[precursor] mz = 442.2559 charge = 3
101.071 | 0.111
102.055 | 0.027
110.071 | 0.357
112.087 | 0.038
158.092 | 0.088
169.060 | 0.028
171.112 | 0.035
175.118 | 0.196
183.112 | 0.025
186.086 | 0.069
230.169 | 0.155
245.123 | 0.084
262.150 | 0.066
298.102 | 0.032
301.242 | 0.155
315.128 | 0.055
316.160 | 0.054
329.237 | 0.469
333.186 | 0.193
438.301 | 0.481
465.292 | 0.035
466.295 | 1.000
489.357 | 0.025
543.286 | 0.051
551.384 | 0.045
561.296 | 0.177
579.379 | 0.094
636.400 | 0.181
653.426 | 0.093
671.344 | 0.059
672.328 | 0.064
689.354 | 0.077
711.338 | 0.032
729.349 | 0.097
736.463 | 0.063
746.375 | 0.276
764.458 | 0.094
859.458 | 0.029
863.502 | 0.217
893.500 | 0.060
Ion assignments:
* 101.071 = imm Q
* 102.055 = imm E
* 110.071 = imm H
* 112.087 = imm R-17
* 158.092 = y1-17
* 171.112 = int LG
* 175.118 = y1
* 186.086 = int GQ
* 230.169 = intact tag
* 245.123 = y2-17
* 262.150 = y2
* 301.242 = a1
* 315.128 = int GQE
* 316.160 = y3-17
* 329.237 = b1
* 333.186 = y3
* 438.301 = a2
* 466.295 = b2
* 543.286 = y5-18
* 551.384 = a3
* 561.296 = y5
* 579.379 = b3
* 636.400 = b4
* 671.344 = y6-18
* 672.328 = y6-17
* 689.354 = y6
* 729.349 = y7-17
* 736.463 = a5
* 746.375 = y7
* 764.458 = b5
* 859.458 = y8
* 893.500 = b6
Rank 1: (+229.16)-VHLGQEVASR (confidence 99%)
Modifications: a TMT 6/10/11-plex tag on the N-terminus | Elemental formula: C54[13C]4H98N17[15N]O17 | Monoisotopic mass: 1323.7462 Da | Explained intensity: 91% | From protein: Uncharacterized protein (NEMVEDRAFT_v1g203270, A7RWN6) | Protein positions: 544-553 | Taxon: Nematostella vectensis | Precursor neutral mass: 1323.746 Da | Residues whose order the peaks leave open: none

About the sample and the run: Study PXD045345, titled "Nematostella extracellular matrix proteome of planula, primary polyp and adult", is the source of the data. Sample from Nematostella vectensis. Recorded for this sample: material: decellularized mesoglea (extracellular matrix). Proteolysis: trypsin. The instrument in this experiment was Q Exactive.